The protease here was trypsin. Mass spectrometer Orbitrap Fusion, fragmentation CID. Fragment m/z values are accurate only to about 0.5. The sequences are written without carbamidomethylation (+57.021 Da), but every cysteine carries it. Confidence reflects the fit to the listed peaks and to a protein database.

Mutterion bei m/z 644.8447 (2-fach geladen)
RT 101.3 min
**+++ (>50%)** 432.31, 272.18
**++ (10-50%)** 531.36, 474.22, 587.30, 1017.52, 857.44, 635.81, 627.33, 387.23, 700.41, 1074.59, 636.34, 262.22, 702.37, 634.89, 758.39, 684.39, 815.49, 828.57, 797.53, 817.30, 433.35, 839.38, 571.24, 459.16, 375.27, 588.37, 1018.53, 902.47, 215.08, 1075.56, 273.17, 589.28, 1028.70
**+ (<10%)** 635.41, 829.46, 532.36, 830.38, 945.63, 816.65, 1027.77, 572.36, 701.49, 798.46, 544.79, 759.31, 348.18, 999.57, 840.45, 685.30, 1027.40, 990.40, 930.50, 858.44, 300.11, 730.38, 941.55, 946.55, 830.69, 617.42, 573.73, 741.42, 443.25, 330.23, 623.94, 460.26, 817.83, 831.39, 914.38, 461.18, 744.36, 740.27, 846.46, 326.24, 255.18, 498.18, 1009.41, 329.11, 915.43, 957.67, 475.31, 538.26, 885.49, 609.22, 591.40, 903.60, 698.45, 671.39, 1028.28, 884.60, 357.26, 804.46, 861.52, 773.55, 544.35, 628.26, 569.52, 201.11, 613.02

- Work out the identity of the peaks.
  201.11 → b2
255.18 → y2-NH3
272.18 → y2
330.23 → b3-H2O
348.18 → b3
387.23 → y3
443.25 → b4-H2O
474.22 → y4
475.31 → y4+i
544.79 → y9²⁺
571.24 → b5-H2O or y10-H2O²⁺
587.30 → y5
588.37 → y5+i
635.81 → precursor-H2O²⁺
684.39 → b6-H2O
700.41 → y6
701.49 → y6+i
702.37 → b6
797.53 → b7-H2O
815.49 → b7
816.65 → b7+i
828.57 → y7
829.46 → y7+i
885.49 → b8-NH3
902.47 → b8
903.60 → b8+i
941.55 → y8
999.57 → b9-H2O
1017.52 → b9
1018.53 → b9+i

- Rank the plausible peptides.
  EAFLQILSDPR
Match probability: 0.99
Alternatives: n/a

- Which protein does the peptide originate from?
  Cell division control protein 73 C-terminal domain-containing protein (AB1Y20_002144, A0AB34JAU5), residues 155 to 165.